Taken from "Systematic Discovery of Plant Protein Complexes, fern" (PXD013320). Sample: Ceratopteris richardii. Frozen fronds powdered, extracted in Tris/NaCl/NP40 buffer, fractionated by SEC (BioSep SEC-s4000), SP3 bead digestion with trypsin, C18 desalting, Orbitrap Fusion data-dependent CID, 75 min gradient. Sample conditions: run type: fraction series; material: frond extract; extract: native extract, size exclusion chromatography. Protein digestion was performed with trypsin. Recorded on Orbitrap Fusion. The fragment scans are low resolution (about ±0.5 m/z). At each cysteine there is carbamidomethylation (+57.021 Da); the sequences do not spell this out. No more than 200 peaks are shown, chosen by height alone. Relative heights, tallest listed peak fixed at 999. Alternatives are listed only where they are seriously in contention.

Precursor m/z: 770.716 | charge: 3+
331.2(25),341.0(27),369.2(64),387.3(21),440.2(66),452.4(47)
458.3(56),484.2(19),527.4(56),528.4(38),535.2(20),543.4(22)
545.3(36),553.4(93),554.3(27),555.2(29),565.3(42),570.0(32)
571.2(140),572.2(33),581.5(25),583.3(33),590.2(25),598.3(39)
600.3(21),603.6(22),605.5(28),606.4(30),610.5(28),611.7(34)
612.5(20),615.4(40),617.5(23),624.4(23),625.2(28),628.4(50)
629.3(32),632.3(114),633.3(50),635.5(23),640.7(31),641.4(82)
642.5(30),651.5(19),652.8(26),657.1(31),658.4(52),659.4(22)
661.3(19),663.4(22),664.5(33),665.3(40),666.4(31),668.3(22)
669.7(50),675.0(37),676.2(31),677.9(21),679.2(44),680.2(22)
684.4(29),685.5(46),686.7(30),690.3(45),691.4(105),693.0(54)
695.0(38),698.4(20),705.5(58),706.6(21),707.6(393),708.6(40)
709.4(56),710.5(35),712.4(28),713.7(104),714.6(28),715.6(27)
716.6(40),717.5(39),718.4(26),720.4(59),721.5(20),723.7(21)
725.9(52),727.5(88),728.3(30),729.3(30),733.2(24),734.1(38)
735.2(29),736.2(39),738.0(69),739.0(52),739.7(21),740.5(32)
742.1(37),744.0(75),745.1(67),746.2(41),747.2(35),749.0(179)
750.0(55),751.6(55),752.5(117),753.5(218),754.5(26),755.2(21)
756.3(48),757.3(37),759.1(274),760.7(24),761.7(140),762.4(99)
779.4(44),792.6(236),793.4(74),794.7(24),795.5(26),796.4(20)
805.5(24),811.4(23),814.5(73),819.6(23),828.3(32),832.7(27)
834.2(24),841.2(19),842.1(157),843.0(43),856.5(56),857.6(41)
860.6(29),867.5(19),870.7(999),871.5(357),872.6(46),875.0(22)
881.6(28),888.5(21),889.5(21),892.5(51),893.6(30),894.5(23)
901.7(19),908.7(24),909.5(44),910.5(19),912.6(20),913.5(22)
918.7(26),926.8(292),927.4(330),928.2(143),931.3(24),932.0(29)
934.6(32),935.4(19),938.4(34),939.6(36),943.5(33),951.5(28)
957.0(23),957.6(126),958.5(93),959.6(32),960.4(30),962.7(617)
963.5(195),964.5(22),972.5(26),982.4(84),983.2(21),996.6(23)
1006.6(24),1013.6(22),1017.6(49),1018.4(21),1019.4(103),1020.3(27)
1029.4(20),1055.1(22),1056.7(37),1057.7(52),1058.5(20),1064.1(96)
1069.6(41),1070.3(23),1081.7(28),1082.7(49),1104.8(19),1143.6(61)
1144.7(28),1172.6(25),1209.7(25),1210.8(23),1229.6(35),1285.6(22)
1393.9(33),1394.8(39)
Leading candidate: GDTLAIGVSSADLDKDEETVFK
Assignment confidence: 99%
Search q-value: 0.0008 | Protein match: Cytosol aminopeptidase domain-containing protein (KP509_25G052500, A0A8T2RS95) | Location: 32-53 | Organism: Ceratopteris richardii | Measured neutral mass: 2309.126 Da | Residues the ladder does not order: G1-T3, S10-A11, D12-D16, E17-K22
Peak labels: 752.5 is y6; 749.0 is y13²⁺; 792.6 is y14²⁺; 842.1 is y15²⁺; 870.7 is y16²⁺; 927.4 is y17²⁺; 962.7 is y18²⁺; 1019.4 is y19²⁺; 387.3 is b4; 458.3 is b5; 571.2 is b6; 628.4 is b7; 727.5 is b8; 814.5 is b9; 972.5 is b11; 707.6 is y20-H2O³⁺; 553.4 is b6-H2O; 713.7 is y20³⁺ or b15-H2O²⁺; 554.3 is b6-H2O isotope; 572.2 is b6 isotope; 728.3 is b8 isotope